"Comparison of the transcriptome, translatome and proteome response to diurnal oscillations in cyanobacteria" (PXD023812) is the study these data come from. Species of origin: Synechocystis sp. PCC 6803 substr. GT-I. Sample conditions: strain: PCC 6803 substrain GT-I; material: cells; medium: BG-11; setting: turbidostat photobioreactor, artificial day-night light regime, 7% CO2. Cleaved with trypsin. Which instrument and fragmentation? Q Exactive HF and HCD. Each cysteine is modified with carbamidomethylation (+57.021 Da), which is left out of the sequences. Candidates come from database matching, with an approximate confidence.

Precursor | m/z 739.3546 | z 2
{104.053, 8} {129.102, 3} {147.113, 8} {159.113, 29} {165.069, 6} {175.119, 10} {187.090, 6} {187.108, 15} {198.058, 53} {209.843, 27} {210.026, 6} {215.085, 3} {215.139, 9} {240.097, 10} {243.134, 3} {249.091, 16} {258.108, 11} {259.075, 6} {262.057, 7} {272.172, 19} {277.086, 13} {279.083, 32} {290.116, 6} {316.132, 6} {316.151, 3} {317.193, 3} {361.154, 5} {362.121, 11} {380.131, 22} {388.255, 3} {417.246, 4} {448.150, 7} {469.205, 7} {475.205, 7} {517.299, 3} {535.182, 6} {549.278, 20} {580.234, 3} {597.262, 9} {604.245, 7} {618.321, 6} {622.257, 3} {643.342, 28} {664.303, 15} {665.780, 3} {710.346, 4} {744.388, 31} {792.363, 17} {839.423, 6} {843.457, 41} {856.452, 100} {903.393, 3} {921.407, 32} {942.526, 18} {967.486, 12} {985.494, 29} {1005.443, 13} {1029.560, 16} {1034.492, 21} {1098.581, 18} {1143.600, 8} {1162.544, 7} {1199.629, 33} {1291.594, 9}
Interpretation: MM[+15.9949]TLEPNQEQLK
Match confidence: tentative
Next best: M[+15.9949]MTLEPNQEQLK - tentative
These differ only in where the modification sits.
Protein match: Fructose-bisphosphate aldolase class 1 (fda, P74309); Protein's organism: Synechocystis sp.; Neutral mass: 1476.695 Da
Identified fragments, assuming the first: 104.053 M immonium | 129.102 y1-H2O | 147.113 y1 | 215.085 b2-CH4SO | 279.083 b2 | 316.132 b3-CH4SO | 362.121 b3-H2O | 380.131 b3 | 388.255 y3 | 469.205 EPNQ internal | 475.205 b4-H2O | 517.299 y4 | 597.262 PNQEQ internal | 604.245 b5-H2O | 622.257 b5 | 710.346 PNQEQL internal | 839.423 y7-NH3 | 856.452 y7 | 967.486 y8-H2O | 985.494 y8 | 1098.581 y9 | 1199.629 y10
Likely interfering peptide: M[+15.9949]EGNSVVTPEIER (2+), giving 175.119 y1 | 277.086 b2 | 417.246 y3 | 448.150 b4 | 535.182 b5 | 643.342 y5 | 744.388 y6 | 843.457 y7 | 942.526 y8 | 1029.560 y9 | 1143.600 y10